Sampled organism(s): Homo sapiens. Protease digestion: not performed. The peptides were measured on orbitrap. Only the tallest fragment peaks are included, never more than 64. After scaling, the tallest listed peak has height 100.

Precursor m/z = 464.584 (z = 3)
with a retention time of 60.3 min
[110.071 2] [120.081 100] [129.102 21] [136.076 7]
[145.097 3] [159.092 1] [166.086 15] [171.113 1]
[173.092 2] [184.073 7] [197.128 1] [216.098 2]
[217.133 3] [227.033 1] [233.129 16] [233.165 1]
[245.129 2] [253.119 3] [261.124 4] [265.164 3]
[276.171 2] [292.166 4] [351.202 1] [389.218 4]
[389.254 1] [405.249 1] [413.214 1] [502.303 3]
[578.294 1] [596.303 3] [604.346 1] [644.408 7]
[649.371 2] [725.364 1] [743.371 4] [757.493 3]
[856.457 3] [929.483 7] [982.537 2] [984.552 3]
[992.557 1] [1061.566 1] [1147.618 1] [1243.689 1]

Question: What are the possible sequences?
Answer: FPYKIFKNTSF
Estimated confidence: 99%
Runners-up: -

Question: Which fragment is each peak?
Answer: 120.081 is immonium F; 136.076 is immonium Y; 166.086 is y1; 216.098 is internal NT; 217.133 is a2; 233.129 is internal PY-CO; 245.129 is b2; 253.119 is y2; 261.124 is internal PY; 276.171 is internal FK; 292.166 is internal YK; 389.218 is internal PYK; 389.254 is internal KIF; 405.249 is internal YKI; 502.303 is internal PYKI; 578.294 is y5-H2O; 596.303 is y5; 649.371 is b5; 725.364 is y6-H2O; 743.371 is y6; 856.457 is y7; 984.552 is y8; 1147.618 is y9